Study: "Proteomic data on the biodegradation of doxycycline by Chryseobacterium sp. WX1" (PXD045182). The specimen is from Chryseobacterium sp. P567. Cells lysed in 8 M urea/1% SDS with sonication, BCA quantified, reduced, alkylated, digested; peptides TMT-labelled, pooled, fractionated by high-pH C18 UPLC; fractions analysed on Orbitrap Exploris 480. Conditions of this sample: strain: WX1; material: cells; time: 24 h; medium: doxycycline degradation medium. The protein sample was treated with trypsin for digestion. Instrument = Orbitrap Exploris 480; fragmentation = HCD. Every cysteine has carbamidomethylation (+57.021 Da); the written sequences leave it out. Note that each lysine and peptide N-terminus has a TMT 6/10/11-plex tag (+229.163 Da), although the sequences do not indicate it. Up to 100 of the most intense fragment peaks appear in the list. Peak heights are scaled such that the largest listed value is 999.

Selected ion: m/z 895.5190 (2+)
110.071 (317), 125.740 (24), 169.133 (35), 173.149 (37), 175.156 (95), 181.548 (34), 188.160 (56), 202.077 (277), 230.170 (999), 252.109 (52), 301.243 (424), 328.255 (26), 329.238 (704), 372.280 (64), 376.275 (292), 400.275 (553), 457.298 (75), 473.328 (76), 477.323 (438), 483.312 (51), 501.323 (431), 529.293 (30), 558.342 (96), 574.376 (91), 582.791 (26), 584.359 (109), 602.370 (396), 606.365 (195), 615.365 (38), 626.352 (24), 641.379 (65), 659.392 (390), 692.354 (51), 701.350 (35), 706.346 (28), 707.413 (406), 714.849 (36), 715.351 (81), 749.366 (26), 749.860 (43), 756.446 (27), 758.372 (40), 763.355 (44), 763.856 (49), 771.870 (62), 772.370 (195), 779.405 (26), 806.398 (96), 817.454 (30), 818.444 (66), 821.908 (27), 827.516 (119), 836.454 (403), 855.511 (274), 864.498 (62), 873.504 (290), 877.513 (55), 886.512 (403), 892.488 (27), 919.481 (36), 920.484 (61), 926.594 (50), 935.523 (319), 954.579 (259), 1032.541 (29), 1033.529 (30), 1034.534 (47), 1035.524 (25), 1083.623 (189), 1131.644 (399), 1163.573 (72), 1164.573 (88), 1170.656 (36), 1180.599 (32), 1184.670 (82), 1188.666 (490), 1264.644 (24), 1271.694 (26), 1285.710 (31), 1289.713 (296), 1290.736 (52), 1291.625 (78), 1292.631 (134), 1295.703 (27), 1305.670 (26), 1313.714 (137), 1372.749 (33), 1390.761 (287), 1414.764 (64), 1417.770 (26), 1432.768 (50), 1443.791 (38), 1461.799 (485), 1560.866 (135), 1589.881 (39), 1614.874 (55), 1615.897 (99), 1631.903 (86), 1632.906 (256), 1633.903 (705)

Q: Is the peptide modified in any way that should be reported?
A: Negative.

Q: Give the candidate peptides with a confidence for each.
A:
1) VATTGPVVETETK (99%)

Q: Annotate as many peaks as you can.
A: {"intact tag": 230.170, "b1": 329.238, "b2": 400.275, "y9": 1188.666, "y12": 1461.799, "y2": 477.323, "b3": 501.323, "a1": 301.243, "y4": 707.413, "p-H2O(2+)": 886.512, "y5": 836.454, "y8": 1131.644, "b4": 602.370, "b5": 659.392, "y6": 935.523, "y10": 1289.713, "y1": 376.275, "y11": 1390.761, "b7": 855.511, "b8": 954.579, "y3": 606.365, "b9": 1083.623, "b11": 1313.714, "a7": 827.516, "b4-H2O": 584.359, "a4": 574.376, "b10": 1184.670, "a3": 473.328, "y5-H2O": 818.444, "b5-H2O": 641.379, "b12": 1414.764, "a2": 372.280, "b3-H2O": 483.312, "y12-H2O": 1443.791, "y9-H2O": 1170.656, "y11-H2O": 1372.749, "a11": 1285.710, "b11-H2O": 1295.703, "b6": 756.446, "y10-H2O": 1271.694}